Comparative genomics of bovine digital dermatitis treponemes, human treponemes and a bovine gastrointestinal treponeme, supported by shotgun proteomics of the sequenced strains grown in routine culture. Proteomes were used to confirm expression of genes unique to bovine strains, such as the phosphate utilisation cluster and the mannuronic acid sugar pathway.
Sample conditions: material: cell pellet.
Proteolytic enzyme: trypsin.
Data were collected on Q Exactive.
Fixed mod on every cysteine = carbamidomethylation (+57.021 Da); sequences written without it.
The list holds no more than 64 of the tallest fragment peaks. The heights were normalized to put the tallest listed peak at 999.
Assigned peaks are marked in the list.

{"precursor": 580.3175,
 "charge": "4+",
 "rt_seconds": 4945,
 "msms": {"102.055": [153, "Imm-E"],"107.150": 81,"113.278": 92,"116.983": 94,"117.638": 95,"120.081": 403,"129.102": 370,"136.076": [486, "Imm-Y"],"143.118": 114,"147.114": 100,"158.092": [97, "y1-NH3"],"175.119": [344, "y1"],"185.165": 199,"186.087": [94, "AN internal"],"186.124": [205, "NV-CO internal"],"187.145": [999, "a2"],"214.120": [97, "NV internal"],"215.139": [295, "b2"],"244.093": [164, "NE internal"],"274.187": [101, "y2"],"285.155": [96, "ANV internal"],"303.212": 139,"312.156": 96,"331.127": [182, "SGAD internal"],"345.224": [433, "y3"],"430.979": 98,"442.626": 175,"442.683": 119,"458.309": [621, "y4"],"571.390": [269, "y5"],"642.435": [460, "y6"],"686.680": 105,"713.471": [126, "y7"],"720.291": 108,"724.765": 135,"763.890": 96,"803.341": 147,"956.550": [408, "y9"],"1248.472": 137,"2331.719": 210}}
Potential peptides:
1. ITSGYSGADLANVINEAALLAVR - highly likely, 90%
Mods: none; Explained intensity: 64%; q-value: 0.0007; From protein: ATP-dependent zinc metalloprotease FtsH (ftsH, A0A0B7GPU4); Protein positions: 404-426; Measured neutral mass: 2317.241 Da; Residues whose order the peaks leave open: I1-T2, S3-I14, N15-E16